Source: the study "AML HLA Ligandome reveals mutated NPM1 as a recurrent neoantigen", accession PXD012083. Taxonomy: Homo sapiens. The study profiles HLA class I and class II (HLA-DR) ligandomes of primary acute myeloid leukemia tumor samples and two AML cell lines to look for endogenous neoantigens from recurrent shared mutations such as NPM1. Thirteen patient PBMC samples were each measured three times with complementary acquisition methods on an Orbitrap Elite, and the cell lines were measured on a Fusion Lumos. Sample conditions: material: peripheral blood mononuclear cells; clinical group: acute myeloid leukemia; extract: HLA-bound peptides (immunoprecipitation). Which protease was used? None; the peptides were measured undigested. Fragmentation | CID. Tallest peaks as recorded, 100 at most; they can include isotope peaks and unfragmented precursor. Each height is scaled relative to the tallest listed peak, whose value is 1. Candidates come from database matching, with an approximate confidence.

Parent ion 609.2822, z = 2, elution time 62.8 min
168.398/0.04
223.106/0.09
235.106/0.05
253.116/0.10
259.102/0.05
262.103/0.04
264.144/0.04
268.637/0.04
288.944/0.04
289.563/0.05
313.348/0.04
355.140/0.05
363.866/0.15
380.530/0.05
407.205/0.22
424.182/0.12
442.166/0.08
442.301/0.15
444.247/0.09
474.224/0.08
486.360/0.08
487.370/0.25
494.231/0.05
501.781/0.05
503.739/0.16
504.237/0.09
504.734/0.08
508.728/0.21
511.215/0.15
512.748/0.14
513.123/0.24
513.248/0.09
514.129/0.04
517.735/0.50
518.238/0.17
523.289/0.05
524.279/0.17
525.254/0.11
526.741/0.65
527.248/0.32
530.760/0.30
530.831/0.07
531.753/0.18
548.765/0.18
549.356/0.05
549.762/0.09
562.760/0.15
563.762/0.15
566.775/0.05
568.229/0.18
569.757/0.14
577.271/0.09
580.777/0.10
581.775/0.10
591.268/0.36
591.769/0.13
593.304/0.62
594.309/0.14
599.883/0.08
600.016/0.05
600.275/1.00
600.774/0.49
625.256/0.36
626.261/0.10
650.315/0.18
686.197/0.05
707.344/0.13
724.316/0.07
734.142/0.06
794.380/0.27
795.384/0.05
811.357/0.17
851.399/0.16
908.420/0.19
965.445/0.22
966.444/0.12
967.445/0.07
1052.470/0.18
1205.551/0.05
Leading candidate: SYRSVGGSGGGSF (prob. 99%)
Calculated mass: 1216.5473 Da | Explained intensity: 56% | Cleavages seen: 10 of 12 | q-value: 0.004 | Organism: Homo sapiens | Residues whose order the peaks leave open: S1-R3
Peak labels: 223.106 (a2), 235.106 (y2-H2O), 253.116 (y2), 259.102 (internal GGSG), 407.205 (b3), 424.182 (y5), 474.224 (b11-H2O++), 494.231 (b4), 511.215 (y6), 517.735 (b12-H2O++), 518.238 (b12-H2O++ isotope), 526.741 (b12++), 568.229 (y7), 593.304 (b5), 594.309 (b5 isotope), 600.275 (prec-H2O++), 600.774 (prec-H2O++ isotope), 625.256 (y8), 626.261 (y8 isotope), 650.315 (b6), 707.344 (b7), 724.316 (y9), 794.380 (b8), 795.384 (b8 isotope), 811.357 (y10), 851.399 (b9), 908.420 (b10), 965.445 (b11), 966.444 (b11 isotope), 967.445 (b11 2nd isotope), 1052.470 (b12)